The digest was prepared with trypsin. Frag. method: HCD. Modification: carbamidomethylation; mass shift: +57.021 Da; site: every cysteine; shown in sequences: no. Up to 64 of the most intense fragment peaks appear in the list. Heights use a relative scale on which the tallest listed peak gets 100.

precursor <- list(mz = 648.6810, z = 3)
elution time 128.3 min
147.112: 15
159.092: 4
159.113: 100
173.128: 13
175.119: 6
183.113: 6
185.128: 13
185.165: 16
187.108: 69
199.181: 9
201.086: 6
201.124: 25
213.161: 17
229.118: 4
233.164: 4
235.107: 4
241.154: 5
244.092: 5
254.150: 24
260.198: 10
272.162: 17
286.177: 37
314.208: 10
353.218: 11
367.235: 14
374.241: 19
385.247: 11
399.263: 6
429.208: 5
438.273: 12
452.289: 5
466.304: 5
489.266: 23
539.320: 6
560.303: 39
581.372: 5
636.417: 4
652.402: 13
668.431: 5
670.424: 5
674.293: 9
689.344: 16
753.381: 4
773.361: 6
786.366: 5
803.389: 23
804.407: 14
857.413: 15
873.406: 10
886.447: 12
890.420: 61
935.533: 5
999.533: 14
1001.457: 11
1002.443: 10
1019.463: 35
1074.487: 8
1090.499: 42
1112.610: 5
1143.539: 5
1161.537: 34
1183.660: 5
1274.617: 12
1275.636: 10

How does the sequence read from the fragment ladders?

Precursor m/z 648.6810 at 3+ works out to 1943.021 Da neutral mass.

The y-ion series, read from the C-terminus, with a start of 19.018 (water plus a proton):
y1 147.112: +128.094 = K
y2 260.198: +113.086 = L/I
y3 374.241: +114.043 = N
y4 489.266: +115.025 = D
y5 560.303: +71.037 = A
y6 689.344: +129.041 = E
y7 803.389: +114.045 = N
y8 890.420: +87.031 = S
y9 1019.463: +129.043 = E
y10 1090.499: +71.036 = A
y11 1161.537: +71.038 = A
y12 1274.617: +113.080 = L/I
Interval from the last y ion to the full peptide (MH+): 669.41 = an unread stretch

The b series goes from the N-terminus, and its starting value is a proton (1.007):
b2 187.108: +186.101 = a gap (could be S + V, in either order)
b3 286.177: +99.069 = V
b4 399.263: +113.086 = L/I

Between the cleavages of b 399.263 and y 1274.617, by the precursor mass: 271.16 = an unread stretch

Result: [gap 186.101]VL[gap 271.16]LAAESNEADNLK, incomplete where a mass is shown. Leu and Ile weigh the same, so both are written L.

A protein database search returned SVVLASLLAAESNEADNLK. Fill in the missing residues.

Gap 186.101 -> SV (186.100)
Gap 271.16 -> ASL (271.153)
Total: 1943.021 Da calculated, 1943.021 Da from the precursor.

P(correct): 99%
Annotation:
m/z 147.112: y(1) +K
m/z 260.198: y(2) +L
m/z 374.241: y(3) +N
m/z 489.266: y(4) +D
m/z 560.303: y(5) +A
m/z 689.344: y(6) +E
m/z 803.389: y(7) +N
m/z 890.420: y(8) +S
m/z 1019.463: y(9) +E
m/z 1090.499: y(10) +A
m/z 1161.537: y(11) +A
m/z 1274.617: y(12) +L
m/z 187.108: b(2) +SV
m/z 286.177: b(3) +V
m/z 399.263: b(4) +L
m/z 786.366: y(7)-NH3
m/z 1001.457: y(9)-H2O
m/z 1002.443: y(9)-NH3
m/z 452.289: b(5)-H2O
m/z 539.320: b(6)-H2O
m/z 652.402: b(7)-H2O
m/z 159.113: a(2)
m/z 173.128: SL-CO internal
m/z 183.113: SL-H2O internal
m/z 185.128: LA internal
m/z 185.165: VL-CO internal
m/z 201.086: AE internal
m/z 201.124: SL internal
m/z 213.161: VL internal
m/z 244.092: NE internal
m/z 254.150: LAS-H2O internal
m/z 272.162: LAS internal
m/z 314.208: SLL internal
m/z 385.247: LASL internal